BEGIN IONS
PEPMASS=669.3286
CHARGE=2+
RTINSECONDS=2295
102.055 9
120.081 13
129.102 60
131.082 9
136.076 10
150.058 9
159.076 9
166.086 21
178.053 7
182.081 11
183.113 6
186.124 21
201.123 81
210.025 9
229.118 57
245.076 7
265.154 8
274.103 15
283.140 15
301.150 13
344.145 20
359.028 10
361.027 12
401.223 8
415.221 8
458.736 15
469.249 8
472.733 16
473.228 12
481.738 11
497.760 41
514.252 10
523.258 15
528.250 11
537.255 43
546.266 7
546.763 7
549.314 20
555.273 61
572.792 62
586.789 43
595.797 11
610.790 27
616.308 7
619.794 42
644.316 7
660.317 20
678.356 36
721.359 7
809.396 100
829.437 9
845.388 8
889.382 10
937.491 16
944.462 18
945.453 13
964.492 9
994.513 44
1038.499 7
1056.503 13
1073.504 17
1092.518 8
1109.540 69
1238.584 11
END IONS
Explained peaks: 166.086: y1 +F, 265.154: y2 +V, 549.314: y4 +RQ, 678.356: y5 +E, 809.396: y6 +M, 937.491: y7 +K, 469.249: y7 2+, 994.513: y8 +G, 497.760: y8 2+, 1109.540: y9 +D, 555.273: y9 2+, 1238.584: y10 +E, 619.794: y10 2+, 229.118: b2 +VE, 344.145: b3 +D, 945.453: b8, 473.228: b8 2+, 1073.504: b9 +Q, 537.255: b9 2+, 586.789: b10 2+ +V, 1092.518: y9-NH3, 546.266: y9-H2O 2+, 546.763: y9-NH3 2+, 610.790: y10-H2O 2+, 528.250: b9-H2O 2+, 201.123: a2, 660.317: precursor-H2O 2+, 186.124: int GK, 245.076: int ED, 301.150: int DGK, 102.055: immonium E, 120.081: immonium F
Proposed peptides:
1. VEDGKMERQVF | very high, 99%
PTMs: none | Theoretical neutral mass: 1336.6445 Da | Error: -1.4 ppm | Protein match: AP-2 complex subunit beta (AP2B1, P63010) | Taxon: Homo sapiens

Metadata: This one is from Homo sapiens. Sample conditions: material: prefrontal cortex, sarkosyl-insoluble filament extract; clinical group: FTLD-TDP type C; extract: sarkosyl-insoluble, chymotrypsin digest; fraction: 1. The proteins were cleaved with chymotrypsin. Mass spectrometer: Q Exactive Plus. Fragmentation method: HCD.